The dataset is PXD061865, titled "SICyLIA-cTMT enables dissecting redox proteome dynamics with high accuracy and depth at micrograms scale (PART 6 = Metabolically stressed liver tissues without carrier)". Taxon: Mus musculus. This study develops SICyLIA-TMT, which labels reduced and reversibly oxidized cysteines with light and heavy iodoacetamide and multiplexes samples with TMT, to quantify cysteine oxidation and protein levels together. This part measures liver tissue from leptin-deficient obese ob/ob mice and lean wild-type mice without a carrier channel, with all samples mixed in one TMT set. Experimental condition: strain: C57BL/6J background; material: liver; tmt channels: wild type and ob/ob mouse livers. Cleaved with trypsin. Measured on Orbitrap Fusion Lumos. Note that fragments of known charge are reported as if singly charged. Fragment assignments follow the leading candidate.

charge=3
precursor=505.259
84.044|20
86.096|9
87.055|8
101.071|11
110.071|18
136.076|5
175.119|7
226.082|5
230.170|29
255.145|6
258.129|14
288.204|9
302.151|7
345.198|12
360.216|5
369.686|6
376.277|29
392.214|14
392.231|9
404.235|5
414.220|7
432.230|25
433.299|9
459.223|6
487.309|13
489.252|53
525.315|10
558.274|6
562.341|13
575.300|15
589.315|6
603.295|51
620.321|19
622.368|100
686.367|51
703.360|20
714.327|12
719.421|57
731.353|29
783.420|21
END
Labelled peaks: y1+ +R 175.12 | y5+ 589.32 | y6+ +P 686.37 | y7+ +P 783.42 | y7++ 392.21 | b1+ +[TMT6plex]-D 345.20 | b2+ +S 432.23 | b3+ +G 489.25 | b4+ +N 603.30 | b5+ +Q 731.35 | y2-NH3+ 255.15 | y5-CH4SO+ 525.32 | y6-CH4SO+ 622.37 | y7-CH4SO+ 719.42 | y7-CH4SO++ 360.22 | b2-H2O+ 414.22 | b5-NH3+ 714.33 | a2+ 404.24 | a4+ 575.30 | a5+ 703.36 | imm Q-NH3 84.04 | imm N 87.06 | imm Q 101.07 | tag ion 230.17
Top hit: [TMT6plex]-DSGNQPPAM[Oxidation]VPR
Certainty: 99%
Calculated mass: 1512.7558 Da
Backbone bonds with an ion: 8 of 11
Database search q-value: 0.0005
Source protein: Glutathione S-transferase kappa 1 (Gstk1, Q9DCM2)